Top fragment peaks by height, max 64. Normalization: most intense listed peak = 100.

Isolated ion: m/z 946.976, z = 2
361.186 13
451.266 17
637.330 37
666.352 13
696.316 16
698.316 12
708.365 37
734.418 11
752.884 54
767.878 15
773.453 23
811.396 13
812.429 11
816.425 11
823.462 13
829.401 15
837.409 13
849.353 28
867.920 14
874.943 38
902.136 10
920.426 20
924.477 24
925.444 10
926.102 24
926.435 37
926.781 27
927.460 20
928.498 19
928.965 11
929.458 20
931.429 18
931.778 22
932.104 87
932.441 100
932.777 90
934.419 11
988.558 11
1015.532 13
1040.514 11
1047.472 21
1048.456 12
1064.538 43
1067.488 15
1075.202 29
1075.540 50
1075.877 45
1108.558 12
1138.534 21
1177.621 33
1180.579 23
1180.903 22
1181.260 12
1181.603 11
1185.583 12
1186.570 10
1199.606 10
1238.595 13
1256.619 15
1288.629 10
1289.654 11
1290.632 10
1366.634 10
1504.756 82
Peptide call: SGPFPTELINEAGEYLR
Confidence in the match: 90%
Theoretical neutral mass: 1891.9316 Da | Share of listed intensity explained: 32% | Backbone bonds with an ion: 8 of 16 | Termini: one end was not made by the enzyme | Order not shown by the fragments: S1-G2, P3-F4, P5-E7, I9-N10, G13-E14, Y15-R17
What each peak is:
451.27  y(3)
637.33  y(5)
698.32  b(7)-H2O
708.37  y(6)
752.88  y(13)^2+
811.40  b(8)-H2O
829.40  b(8)
837.41  y(7)
874.94  y(15)^2+
924.48  b(9)-H2O
934.42  y(8)-NH3
1064.54  y(9)
1177.62  y(10)
1185.58  b(11)
1238.60  b(12)-H2O
1256.62  b(12)
1289.65  y(11)-NH3
1504.76  y(13)

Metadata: The enzyme used for digestion was trypsin. Spectra were recorded on LTQ Orbitrap Velos using CID fragmentation.